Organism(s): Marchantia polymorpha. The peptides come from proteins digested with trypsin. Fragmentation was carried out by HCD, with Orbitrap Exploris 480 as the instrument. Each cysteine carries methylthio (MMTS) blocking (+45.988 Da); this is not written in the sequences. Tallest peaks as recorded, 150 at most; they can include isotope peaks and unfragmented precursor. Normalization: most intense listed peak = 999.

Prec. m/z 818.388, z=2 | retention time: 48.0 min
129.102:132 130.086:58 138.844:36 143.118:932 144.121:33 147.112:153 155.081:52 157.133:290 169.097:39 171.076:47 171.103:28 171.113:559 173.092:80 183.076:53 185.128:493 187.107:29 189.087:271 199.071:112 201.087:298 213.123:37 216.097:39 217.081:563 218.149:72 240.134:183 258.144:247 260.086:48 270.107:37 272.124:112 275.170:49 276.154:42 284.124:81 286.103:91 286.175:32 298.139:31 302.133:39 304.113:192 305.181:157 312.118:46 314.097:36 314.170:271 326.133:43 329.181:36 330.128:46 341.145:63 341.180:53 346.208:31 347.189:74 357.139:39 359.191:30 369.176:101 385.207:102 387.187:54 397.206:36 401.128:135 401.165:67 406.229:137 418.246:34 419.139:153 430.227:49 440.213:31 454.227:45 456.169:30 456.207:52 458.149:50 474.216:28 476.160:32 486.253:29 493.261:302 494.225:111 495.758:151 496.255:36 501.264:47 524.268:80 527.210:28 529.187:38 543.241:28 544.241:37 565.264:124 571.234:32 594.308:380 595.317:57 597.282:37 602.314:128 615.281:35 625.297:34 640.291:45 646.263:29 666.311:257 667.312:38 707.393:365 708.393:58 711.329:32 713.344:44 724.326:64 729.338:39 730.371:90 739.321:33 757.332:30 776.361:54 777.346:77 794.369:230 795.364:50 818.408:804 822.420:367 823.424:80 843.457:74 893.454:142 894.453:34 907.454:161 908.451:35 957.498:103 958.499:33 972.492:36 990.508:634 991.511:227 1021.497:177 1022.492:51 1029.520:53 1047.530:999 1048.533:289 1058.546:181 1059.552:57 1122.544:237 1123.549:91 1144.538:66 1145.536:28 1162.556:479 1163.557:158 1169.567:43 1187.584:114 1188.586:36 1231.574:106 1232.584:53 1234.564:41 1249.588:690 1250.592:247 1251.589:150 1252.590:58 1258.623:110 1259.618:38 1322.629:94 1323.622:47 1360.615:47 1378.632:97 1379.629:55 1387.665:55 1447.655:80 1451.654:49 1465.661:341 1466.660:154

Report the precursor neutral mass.
1634.761 Da, from (m/z − 1.00728) × 2.

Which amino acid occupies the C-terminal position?
Lysine, i.e. K.

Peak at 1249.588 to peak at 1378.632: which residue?
Measured gap 129.044 versus residue mass 129.043: a match to glutamate (E).

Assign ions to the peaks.
y1 +K	147.112
y2 +A	218.149
y3 +S	305.181
y4 +T	406.229
y5 +S	493.261
y6 +T	594.308
y7 +L	707.393
y8 +D	822.420
y9 +A	893.454
y10 +P	990.508
y10++	495.758
y11 +G	1047.530
y11++	524.268
y12 +D	1162.556
y13 +S	1249.588
y13++	625.297
y14 +E	1378.632
y15 +S	1465.661
b2 +AV	171.113
b3 +S	258.144
b4 +E	387.187
b5 +S	474.216
b7 +DG	646.263
y1-H2O	129.102
y1-NH3	130.086
y10-H2O	972.492
y11-H2O	1029.520
y12-H2O	1144.538
y13-H2O	1231.574
y14-H2O	1360.615
y15-H2O	1447.655
y15-H2O++	724.326
b3-H2O	240.134
b4-H2O	369.176
b5-H2O	456.207
b6-H2O	571.234
a2	143.118
a4	359.191
internal GP	155.081
internal PA	169.097
internal TS-H2O	171.076
internal VS	187.107
internal TS	189.087
internal SE-H2O	199.071
internal SE	217.081
internal SDG	260.086
internal DGP	270.107
internal PAD	284.124
internal SES-H2O	286.103
internal SES	304.113
internal DGPA	341.145
internal SDGP	357.139
internal PADL	397.206
internal SESD	419.139
a2 iso1	144.121
y10++ iso1	496.255
y7 iso1	708.393
y8 iso1	823.424
y9 iso1	894.453
y10 iso1	991.511
y11 iso1	1048.533
y12-H2O iso1	1145.536
y12 iso1	1163.557
y13-H2O iso1	1232.584
y13 iso1	1250.592
y13 iso2	1251.589
y13 iso3	1252.590
y14 iso1	1379.629
y15 iso1	1466.660

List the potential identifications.
AVSESDGPADLTSTSAK
Estimated confidence: confident, 99%

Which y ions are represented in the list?
y1, y2, y3, y4, y5, y6, y7, y8, y9, y10, y11, y12, y13, y14 and y15.

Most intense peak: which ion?
m/z 1047.530 = y11; the last 11 residues (GPADLTSTSAK), charge 1+.

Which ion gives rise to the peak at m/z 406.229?
The signal at m/z 406.229 is annotated y4: the last 4 residues (TSAK), charge 1+.

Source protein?
Eukaryotic translation initiation factor 4 gamma 2 (AXG93_2145s1300, A0A176VZX5), residues 1205 to 1221; number of other genes with the same peptide: 1.